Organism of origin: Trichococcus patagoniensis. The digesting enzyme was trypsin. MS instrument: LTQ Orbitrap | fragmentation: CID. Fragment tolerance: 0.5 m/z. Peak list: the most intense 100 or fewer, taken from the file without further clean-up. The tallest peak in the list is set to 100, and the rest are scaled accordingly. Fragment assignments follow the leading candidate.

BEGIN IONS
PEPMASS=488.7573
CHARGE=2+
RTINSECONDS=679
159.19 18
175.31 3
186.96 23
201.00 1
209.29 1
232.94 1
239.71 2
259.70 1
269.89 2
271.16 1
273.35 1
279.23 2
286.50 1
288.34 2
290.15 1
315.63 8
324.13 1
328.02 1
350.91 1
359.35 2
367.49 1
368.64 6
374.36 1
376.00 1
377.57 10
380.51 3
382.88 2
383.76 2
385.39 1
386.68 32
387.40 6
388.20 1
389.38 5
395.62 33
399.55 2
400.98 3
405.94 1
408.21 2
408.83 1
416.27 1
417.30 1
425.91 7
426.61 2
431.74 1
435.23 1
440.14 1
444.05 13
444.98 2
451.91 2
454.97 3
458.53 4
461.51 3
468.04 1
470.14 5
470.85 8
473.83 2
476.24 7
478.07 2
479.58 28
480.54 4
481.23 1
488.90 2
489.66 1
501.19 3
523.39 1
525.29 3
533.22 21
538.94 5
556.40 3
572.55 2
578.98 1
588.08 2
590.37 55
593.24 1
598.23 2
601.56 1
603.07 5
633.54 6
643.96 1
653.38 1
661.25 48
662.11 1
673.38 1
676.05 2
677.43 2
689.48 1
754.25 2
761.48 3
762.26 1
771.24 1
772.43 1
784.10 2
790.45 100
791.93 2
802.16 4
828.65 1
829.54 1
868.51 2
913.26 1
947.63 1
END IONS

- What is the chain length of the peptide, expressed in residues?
  A total of 10 residues.

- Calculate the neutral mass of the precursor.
  Computed: 975.500 Da. Method: (m/z − 1.00728) × 2.

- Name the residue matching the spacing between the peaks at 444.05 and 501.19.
  That is a gap of 57.14, so it matches glycine (G) (residue mass 57.02).

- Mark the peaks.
  y3 (389.38) | y4 (476.24) | y5 (533.22) | y6 (590.37) | y7 (661.25) | y8 (790.45) | y8^2 (395.62) | b2 (186.96) | b5 (444.05) | b6 (501.19) | b9 (802.16) | y8-H2O^2 (386.68) | a2 (159.19) | precursor-H2O^2 (479.58) | b5+i (444.98) | y7+i (662.11)

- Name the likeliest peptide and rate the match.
  SVEAGGSTIR - 99%

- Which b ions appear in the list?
  b2, b5, b6 and b9.

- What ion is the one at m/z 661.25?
  The ion at m/z 661.25 is y7, corresponding to the last 7 residues (AGGSTIR), charge 1+.

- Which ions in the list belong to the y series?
  y3, y4, y5, y6, y7 and y8.

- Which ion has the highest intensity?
  The peak at m/z 790.45 is the ion y8, which here means the last 8 residues (EAGGSTIR), charge 1+.